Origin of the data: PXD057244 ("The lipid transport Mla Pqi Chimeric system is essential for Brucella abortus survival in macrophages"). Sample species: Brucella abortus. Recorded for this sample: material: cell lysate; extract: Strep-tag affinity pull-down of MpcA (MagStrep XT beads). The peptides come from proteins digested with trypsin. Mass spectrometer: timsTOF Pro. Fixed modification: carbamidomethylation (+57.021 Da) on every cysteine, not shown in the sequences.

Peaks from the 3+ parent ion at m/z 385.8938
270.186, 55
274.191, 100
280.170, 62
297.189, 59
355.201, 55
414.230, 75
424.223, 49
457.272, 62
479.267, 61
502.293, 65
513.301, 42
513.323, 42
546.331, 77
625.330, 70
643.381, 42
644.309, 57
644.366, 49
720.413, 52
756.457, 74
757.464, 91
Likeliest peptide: VDGKLPAGVTAK 0.90
Precursor error: -5.5 ppm
Intensity explained: 28%
Protein match: 3-isopropylmalate dehydratase large subunit (leuC, Q57AZ0)
Position in protein: 173-184
Precursor neutral mass: 1154.660 Da
Assignments: 457.272 [y5-H2O]; 513.301 [b5]; 546.331 [y6]; 643.381 [y7]; 720.413 [b8-H2O]; 756.457 [y8]